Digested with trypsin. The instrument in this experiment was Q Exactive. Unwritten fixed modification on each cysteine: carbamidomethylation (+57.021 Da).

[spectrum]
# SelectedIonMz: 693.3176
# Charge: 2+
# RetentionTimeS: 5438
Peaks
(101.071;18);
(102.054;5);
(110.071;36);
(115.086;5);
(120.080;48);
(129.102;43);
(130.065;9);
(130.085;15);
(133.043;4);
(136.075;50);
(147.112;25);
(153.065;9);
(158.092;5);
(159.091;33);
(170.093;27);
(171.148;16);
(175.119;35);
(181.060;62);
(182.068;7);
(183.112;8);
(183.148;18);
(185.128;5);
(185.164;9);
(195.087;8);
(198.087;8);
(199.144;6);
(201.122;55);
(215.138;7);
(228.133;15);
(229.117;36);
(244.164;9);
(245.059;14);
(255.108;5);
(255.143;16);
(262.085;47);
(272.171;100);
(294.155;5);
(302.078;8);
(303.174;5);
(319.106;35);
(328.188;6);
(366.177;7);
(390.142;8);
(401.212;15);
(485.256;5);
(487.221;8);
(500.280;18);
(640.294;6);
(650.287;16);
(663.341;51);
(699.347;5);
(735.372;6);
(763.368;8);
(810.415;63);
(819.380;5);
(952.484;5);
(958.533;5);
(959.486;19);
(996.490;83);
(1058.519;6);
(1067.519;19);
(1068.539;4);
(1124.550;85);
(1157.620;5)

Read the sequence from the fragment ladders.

The precursor m/z of 693.3176 at charge 2+ translates to a neutral mass of 1384.621 Da.

Reading from the C-terminal end, the y series starts at water plus a proton (19.018):
y1 175.119: +156.101 = R
y2 272.171: +97.052 = P
y3 401.212: +129.041 = E
y4 500.280: +99.068 = V
y5 663.341: +163.061 = Y
y6 810.415: +147.074 = F
y7 996.490: +186.075 = W
y8 1067.519: +71.029 = A
y9 1124.550: +57.031 = G
Between the last y ion and the whole peptide (MH+): 261.08 = a gap, perhaps C(+57.02) + T, or M(+15.99) + N

b series, N-terminal end first, starting from the mass of a proton (1.007):
b2 262.085: +261.078 = a gap, perhaps C(+57.02) + T, or M(+15.99) + N
b3 319.106: +57.021 = G
b4 390.142: +71.036 = A

Sequence with mass gaps: {261.078}GAWFYVEPR.

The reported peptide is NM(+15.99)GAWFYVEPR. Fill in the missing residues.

261.078 = NM(+15.99) (calculated 261.078)
Whole peptide: calculated 1384.623 Da, measured 1384.621.

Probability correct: 99%
Fragment annotation:
| m/z | ion |
|---|---|
| 102.054 | Imm-E |
| 120.080 | Imm-F |
| 136.075 | Imm-Y |
| 158.092 | y1-NH3+ |
| 159.091 | Imm-W |
| 175.119 | y1+ |
| 198.087 | b2-CH4SO+ |
| 201.122 | int. VE-CO |
| 229.117 | int. VE |
| 245.059 | b2-NH3+ |
| 255.108 | b3-CH4SO+ |
| 255.143 | y2-NH3+ |
| 262.085 | b2+ |
| 272.171 | y2+ |
| 302.078 | b3-NH3+ |
| 319.106 | b3+ |
| 390.142 | b4+ |
| 401.212 | y3+ |
| 500.280 | y4+ |
| 663.341 | y5+ |
| 810.415 | y6+ |
| 996.490 | y7+ |
| 1067.519 | y8+ |
| 1124.550 | y9+ |